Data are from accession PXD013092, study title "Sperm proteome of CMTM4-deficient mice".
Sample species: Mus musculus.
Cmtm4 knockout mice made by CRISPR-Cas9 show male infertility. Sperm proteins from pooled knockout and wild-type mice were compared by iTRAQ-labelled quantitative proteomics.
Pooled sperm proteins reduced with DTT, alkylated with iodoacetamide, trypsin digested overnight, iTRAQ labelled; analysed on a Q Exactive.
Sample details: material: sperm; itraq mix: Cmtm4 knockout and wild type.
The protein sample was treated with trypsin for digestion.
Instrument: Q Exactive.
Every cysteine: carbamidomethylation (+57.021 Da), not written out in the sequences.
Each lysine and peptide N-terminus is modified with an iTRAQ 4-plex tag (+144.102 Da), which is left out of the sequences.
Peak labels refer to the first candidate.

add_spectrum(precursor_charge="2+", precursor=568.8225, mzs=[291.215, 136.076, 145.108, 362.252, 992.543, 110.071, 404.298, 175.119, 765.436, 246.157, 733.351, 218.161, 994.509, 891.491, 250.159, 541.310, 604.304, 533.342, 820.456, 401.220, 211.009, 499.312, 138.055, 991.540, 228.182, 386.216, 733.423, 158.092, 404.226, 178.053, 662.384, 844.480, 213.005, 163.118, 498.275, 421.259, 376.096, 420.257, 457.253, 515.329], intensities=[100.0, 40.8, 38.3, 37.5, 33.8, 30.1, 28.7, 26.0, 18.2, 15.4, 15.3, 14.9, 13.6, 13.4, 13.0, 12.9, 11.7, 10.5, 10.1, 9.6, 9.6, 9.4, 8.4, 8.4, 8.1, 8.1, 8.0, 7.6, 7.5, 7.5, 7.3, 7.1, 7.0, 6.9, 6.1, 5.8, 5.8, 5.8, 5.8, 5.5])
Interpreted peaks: 291.215: y1 +K | 404.298: y2 +I | 533.342: y3 +E | 662.384: y4 +E | 733.423: y5 +A | 820.456: y6 +S | 891.491: y7 +A | 246.157: b1 +T | 404.226: b3 +AS | 604.304: b5 +AE | 733.351: b6 +E | 515.329: y3-H2O | 386.216: b3-H2O | 457.253: b4-H2O | 218.161: a1 | 145.108: cleaved tag
Best match: TASAEEIK
Confidence: very high
Runners-up: none
Modified residues: only the fixed ones
Error: -2.1 ppm
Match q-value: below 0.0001
From protein: Phospholipase A-2-activating protein (Plaa, P27612)
Protein's organism: Mus musculus